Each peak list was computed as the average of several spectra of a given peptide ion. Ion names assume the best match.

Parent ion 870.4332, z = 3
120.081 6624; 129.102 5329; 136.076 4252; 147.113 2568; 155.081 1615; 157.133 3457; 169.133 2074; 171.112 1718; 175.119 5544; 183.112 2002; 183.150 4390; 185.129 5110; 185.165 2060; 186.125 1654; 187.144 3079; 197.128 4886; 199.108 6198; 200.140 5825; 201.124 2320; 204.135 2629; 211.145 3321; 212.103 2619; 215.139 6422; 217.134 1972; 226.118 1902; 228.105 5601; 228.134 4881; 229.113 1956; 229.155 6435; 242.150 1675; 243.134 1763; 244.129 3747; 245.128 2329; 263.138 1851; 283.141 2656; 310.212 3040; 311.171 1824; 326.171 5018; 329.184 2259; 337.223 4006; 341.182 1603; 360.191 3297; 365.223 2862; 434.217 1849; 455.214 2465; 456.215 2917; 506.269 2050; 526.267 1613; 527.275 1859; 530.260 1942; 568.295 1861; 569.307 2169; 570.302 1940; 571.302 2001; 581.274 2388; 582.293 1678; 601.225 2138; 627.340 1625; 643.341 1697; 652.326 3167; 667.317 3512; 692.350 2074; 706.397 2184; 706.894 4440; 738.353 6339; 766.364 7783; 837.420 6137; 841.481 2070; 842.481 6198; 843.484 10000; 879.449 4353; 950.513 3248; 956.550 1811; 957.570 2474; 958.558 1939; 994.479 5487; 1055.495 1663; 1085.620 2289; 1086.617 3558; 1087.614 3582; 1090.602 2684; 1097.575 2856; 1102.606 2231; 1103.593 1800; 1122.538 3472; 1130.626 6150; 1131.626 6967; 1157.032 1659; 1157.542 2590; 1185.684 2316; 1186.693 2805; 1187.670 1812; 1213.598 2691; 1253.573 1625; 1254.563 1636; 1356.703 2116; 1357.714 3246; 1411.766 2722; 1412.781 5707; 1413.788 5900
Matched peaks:
m/z 175.119: y1 +R
m/z 434.217: y3 +QM
m/z 652.326: y5 +AF
m/z 766.364: y6 +N
m/z 879.449: y7 +I
m/z 994.479: y8 +D
m/z 1122.538: y9 +Q
m/z 1253.573: y10 +M
m/z 185.129: b2 +LA
m/z 1130.626: b10
m/z 1356.703: b12 +PE
m/z 337.223: b4-H2O
m/z 157.133: a2
m/z 120.081: imm F
m/z 1131.626: b10 M+1
m/z 1254.563: y10 M+1
m/z 1357.714: b12 M+1
Match: LALGFLRETEPEMQDINAFQMR, probability 0.99
Modified residues: none | Monoisotopic mass: 2608.2778 Da | Matched intensity: 22% | Bond coverage: 10 of 21 | Protein match: Uncharacterized protein YicN (yicN, P0ADL3) | Organism: Escherichia coli | Order not shown by the fragments: L1-A2, L3-E10, P11-E12, A18-F19, Q20-M21

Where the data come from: Sample source (organism): Escherichia coli. The experiment used HCD for fragmentation.